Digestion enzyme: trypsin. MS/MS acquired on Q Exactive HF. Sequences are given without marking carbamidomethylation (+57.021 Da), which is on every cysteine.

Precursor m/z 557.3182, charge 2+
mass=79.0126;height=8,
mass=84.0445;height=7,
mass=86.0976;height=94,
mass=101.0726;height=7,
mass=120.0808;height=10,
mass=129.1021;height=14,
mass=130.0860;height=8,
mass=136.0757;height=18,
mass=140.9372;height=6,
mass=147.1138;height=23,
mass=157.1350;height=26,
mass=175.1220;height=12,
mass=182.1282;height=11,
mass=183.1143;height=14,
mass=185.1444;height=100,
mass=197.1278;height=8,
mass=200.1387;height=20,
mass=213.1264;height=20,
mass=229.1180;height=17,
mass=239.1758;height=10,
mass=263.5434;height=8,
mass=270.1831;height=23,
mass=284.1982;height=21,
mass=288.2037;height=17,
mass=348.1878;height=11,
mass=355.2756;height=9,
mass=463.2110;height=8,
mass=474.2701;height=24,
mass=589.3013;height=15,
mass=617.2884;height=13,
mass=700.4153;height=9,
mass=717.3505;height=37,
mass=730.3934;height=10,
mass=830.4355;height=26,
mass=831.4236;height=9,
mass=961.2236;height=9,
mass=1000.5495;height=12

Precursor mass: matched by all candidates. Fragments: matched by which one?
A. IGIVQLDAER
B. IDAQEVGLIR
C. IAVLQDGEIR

IAVLQDGEIR, labeled C.

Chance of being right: 99%
Ion assignments:
175.1220 → y1
288.2037 → y2
474.2701 → y4
589.3013 → y5
717.3505 → y6
830.4355 → y7
1000.5495 → y9
284.1982 → b3
157.1350 → a2
84.0445 → Imm-E-H2O
86.0976 → Imm-L/I
101.0726 → Imm-Q